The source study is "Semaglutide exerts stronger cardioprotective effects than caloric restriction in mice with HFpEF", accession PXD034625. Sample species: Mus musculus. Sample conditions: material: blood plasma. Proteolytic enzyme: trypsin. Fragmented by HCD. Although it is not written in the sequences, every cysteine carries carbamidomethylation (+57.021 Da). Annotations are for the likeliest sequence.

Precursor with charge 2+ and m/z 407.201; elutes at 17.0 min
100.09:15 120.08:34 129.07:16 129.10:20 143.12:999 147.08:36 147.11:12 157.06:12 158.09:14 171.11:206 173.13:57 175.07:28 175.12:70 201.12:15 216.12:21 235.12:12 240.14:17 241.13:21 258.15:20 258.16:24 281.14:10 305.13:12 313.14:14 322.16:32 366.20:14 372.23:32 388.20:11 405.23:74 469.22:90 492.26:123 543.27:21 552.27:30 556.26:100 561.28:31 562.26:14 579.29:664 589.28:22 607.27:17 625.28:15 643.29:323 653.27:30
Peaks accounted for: y1 +R = 175.12; y2 +M(+15.99) = 322.16; y3 +F = 469.22; y4 +S = 556.26; y5 +S = 643.29; b2 +GL = 171.11; b3 +S = 258.15; y1-NH3 = 158.09; y2-CH4SO = 258.16; y2-NH3 = 305.13; y3-CH4SO = 405.23; y4-CH4SO = 492.26; y5-CH4SO = 579.29; y5-H2O = 625.28; y5-H2O++ = 313.14; b3-H2O = 240.14; a2 = 143.12; internal SS-CO = 147.08; internal SS-H2O = 157.06; internal LS-CO = 173.13; internal SS = 175.07; internal LS = 201.12; imm F = 120.08
Candidate: GLSSFM(+15.99)R
Conf.: almost certain, 99%
Mods: oxidation on M6
Formula: C34H56N10O11S
Intensity explained: 90%
Backbone bonds with an ion: 5 of 6
Protein: Coagulation factor XII (F12, Q80YC5)
Location: 348-354
Precursor neutral mass: 812.387 Da
Order taken from the database: G1-L2